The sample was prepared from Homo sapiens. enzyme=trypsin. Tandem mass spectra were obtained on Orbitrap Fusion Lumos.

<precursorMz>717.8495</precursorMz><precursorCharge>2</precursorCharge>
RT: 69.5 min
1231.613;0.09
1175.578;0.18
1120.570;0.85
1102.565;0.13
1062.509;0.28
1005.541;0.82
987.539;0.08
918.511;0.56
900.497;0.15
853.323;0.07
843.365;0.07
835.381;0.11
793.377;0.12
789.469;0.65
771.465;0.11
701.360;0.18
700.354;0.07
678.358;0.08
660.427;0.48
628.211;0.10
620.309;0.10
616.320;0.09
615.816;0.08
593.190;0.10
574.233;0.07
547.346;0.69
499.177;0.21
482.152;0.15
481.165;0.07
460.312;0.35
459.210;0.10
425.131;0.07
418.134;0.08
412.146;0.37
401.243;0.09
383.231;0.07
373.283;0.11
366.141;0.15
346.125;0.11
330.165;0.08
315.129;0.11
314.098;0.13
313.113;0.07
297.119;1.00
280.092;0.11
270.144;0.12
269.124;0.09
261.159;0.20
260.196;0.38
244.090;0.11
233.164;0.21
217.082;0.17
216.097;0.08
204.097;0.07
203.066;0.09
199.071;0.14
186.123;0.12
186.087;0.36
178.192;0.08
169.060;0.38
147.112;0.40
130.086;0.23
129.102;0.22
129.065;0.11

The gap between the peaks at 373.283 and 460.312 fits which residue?
The gap equals 87.029 and corresponds to serine (S), which has a residue mass of 87.032.

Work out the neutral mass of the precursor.
1433.684 Da [(m/z − 1.00728) × 2].

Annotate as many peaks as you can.
y1 +K = 147.112, y2 +I = 260.196, y3 +L = 373.283, y4 +S = 460.312, y5 +S = 547.346, y6 +L = 660.427, y7 +E = 789.469, y8 +E = 918.511, y9 +S = 1005.541, y10 +D = 1120.570, b3 +EGQ = 315.129, y1-H2O = 129.102, y1-NH3 = 130.086, y7-H2O = 771.465, y8-H2O = 900.497, y9-H2O = 987.539, y10-H2O = 1102.565, y11-H2O²⁺ = 615.816, b2-H2O = 169.060, b3-H2O = 297.119, b4-H2O = 412.146, b5-H2O = 499.177, int. GQ = 186.087, int. SE-H2O = 199.071, int. DS = 203.066, int. QD-CO = 216.097, int. SE = 217.082, int. QD = 244.090, int. ELS = 330.165, int. SEE = 346.125, int. SEEL = 459.210, y11-H2O²⁺ 13C = 616.320

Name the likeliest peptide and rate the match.
EGQDSEELSSLIK
Posterior probability: 99%

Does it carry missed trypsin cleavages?
Count: 0.

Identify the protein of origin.
Hormone-sensitive lipase (LIPE, Q05469), residues 612 to 624.